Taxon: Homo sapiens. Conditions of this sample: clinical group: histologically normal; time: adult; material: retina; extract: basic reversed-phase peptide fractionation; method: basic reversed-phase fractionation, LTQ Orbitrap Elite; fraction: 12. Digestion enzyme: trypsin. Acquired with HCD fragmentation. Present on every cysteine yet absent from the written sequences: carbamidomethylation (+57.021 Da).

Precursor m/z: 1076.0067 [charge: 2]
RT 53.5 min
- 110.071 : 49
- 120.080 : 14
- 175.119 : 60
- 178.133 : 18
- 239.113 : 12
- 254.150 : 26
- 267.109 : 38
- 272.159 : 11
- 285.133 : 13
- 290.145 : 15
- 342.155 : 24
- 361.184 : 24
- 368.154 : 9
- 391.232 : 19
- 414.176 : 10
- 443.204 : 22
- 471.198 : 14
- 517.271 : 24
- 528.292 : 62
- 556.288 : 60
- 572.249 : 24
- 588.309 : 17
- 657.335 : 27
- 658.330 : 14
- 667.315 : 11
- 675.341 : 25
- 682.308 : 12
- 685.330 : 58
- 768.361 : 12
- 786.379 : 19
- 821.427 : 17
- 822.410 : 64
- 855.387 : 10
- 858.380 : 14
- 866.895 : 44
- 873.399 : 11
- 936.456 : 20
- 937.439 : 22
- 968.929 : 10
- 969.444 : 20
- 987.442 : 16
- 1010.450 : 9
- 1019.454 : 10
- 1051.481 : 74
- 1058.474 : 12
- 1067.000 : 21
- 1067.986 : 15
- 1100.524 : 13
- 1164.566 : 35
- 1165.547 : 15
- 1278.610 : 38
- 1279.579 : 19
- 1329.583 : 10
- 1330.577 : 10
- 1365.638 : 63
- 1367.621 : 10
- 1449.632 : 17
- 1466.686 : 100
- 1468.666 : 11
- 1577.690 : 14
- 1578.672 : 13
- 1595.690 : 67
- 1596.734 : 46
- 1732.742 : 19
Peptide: LTGFHETSNINDFSAGVAN[Deamidated]R
Match probability: 99%
Calculated monoisotopic mass: 2150.0029 Da
Explained intensity: 77%
Cleavages seen: 18 of 19
Source protein: Glutamine synthetase (GLUL, P15104)
Residues: 300-319
Organism: Homo sapiens
Residues the ladder does not order: G16-V17
Peak labels: imm. H (110.071); imm. F (120.080); y1 (175.119); HE-CO internal (239.113); b3-H2O (254.150); HE internal (267.109); b3 (272.159); FH internal (285.133); y2 (290.145); GFH internal (342.155); y3 (361.184); HET internal (368.154); FHE internal (414.176); TGFH internal (443.204); GFHE internal (471.198); y5 (517.271); a5 (528.292); b5 (556.288); y6 (588.309); y7-H2O (657.335); b6-H2O (667.315); y7 (675.341); b6 (685.330); b7-H2O (768.361); b7 (786.379); y8 (822.410); b8-H2O (855.387); y16-NH3++ (858.380); y16++ (866.895); b8 (873.399); y9 (937.439); y18++ (968.929); b9-H2O (969.444); b9 (987.442); y19-H2O++ (1010.450); y19++ (1019.454); y10 (1051.481); prec-H2O++ (1067.000); b10 (1100.524); y11 (1164.566); y12 (1278.610); b12 (1329.583); b12 M+1 (1330.577); y13 (1365.638); y14 (1466.686); y15-H2O (1577.690)